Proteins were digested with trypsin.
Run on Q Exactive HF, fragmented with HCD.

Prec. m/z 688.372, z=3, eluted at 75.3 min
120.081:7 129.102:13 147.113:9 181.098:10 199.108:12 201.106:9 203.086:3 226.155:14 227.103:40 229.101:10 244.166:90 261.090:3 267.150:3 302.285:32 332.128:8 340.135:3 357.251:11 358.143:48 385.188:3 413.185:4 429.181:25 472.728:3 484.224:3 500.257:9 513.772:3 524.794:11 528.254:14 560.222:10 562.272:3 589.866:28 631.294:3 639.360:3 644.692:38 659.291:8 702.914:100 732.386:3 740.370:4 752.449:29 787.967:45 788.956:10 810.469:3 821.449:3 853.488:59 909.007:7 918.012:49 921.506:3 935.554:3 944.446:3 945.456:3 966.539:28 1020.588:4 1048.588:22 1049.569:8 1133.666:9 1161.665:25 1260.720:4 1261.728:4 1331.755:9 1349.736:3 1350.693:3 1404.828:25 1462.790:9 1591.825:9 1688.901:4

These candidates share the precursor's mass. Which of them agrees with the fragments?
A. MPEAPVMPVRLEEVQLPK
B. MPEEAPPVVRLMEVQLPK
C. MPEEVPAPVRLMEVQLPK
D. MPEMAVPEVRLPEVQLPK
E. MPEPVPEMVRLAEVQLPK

D, MPEMAVPEVRLPEVQLPK. The b and y ion matches total 11 for A, 11 for B, 11 for C, 18 for D and 10 for E.

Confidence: 99%
Annotation: 147.113 y1, 244.166 y2, 357.251 y3, 810.469 y7, 589.866 y10^2, 1404.828 y12, 702.914 y12^2, 752.449 y13^2, 787.967 y14^2, 853.488 y15^2, 918.012 y16^2, 966.539 y17^2, 644.692 y17^3, 229.101 b2, 358.143 b3, 560.222 b5, 659.291 b6, 1350.693 b12, 740.370 b13^2, 129.102 y1-H2O, 226.155 y2-H2O, 909.007 y16-H2O^2, 340.135 b3-H2O, 562.272 b10-NH3^2, 201.106 a2, 631.294 a6, 199.108 PE-CO internal, 203.086 MA internal, 227.103 PE internal, 261.090 EM internal, 332.128 EMA internal, 429.181 PEMA internal